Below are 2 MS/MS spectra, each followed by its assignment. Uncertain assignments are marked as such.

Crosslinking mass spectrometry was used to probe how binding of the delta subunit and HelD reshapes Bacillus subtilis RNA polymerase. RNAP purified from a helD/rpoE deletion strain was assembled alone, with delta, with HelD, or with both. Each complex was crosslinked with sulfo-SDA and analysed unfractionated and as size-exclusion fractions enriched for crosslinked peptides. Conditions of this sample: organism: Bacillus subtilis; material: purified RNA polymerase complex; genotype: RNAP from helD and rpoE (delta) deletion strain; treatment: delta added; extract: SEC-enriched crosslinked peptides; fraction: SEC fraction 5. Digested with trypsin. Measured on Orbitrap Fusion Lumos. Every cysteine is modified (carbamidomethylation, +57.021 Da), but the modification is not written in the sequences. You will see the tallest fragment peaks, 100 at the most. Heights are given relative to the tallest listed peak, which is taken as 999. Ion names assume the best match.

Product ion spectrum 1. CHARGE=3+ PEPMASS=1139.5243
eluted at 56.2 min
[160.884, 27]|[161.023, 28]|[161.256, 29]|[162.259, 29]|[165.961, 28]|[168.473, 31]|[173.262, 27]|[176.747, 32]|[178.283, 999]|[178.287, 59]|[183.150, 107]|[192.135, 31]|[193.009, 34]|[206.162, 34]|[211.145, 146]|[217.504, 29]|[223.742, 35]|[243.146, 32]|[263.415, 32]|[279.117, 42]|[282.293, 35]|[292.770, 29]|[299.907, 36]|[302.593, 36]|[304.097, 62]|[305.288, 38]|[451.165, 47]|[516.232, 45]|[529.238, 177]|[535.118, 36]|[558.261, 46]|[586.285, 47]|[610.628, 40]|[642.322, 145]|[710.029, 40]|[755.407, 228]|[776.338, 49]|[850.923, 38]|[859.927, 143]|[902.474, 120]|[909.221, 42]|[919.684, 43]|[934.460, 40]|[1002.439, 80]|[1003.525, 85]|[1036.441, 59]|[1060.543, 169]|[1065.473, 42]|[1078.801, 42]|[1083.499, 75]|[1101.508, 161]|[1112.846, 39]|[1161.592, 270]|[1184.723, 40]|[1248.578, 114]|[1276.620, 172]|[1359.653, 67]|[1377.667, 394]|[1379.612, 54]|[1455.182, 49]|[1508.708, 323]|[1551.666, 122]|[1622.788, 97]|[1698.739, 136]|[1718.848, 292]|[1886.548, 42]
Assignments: 183.150 -> internal PI-CO; 211.145 -> internal PI; 279.117 -> internal FM; 304.097 -> internal MGD; 451.165 -> internal FMGD; 516.232 -> b5; 529.238 -> y5; 558.261 -> internal PIMTD; 642.322 -> y6; 755.407 -> y7; 776.338 -> b14²⁺; 850.923 -> y16-H2O²⁺; 859.927 -> y16²⁺; 902.474 -> y8; 1002.439 -> b9; 1003.525 -> y9; 1060.543 -> y10; 1083.499 -> b10-H2O; 1101.508 -> b10; 1161.592 -> y11; 1248.578 -> b11; 1276.620 -> y12; 1359.653 -> y13-H2O; 1377.667 -> y13; 1379.612 -> b12; 1508.708 -> y14; 1551.666 -> b14; 1698.739 -> b15; 1718.848 -> y16
Candidates, best first:
1) ETGEVKDQDVFMGDFPIMTDTGTFIIN[-17.0265]GAER - moderate
Observed mass: 3415.551 Da

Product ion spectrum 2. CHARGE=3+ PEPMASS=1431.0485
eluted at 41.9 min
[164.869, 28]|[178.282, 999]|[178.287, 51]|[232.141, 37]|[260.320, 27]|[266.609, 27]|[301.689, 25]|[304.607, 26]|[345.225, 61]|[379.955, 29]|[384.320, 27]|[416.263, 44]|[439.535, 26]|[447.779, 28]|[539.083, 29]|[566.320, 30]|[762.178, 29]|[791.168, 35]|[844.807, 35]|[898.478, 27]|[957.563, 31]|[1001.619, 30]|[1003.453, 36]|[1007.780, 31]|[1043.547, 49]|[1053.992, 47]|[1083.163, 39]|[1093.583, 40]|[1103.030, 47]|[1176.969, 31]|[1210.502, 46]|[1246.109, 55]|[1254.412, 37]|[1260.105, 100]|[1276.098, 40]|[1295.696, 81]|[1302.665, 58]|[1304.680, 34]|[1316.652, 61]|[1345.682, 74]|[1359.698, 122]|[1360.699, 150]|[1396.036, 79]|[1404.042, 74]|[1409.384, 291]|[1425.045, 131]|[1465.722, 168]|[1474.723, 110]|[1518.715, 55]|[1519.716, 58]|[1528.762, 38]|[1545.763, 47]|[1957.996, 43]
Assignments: 232.141 -> y2; 345.225 -> y3; 416.263 -> y4; 1003.453 -> b18²⁺; 1093.583 -> y21²⁺; 1360.699 -> y13; 1409.384 -> parent-CH4SO³⁺; 1425.045 -> parent-NH3³⁺; 1465.722 -> b27²⁺; 1518.715 -> b13; 1519.716 -> b13 iso1
Candidates, best first:
1) SNQGTCYNQRPIVSVGDEVVKGEILADGPSM[+15.9949]EKGELALGR with an M+1 precursor - low
Observed mass: 4290.124 Da (M+1 peak)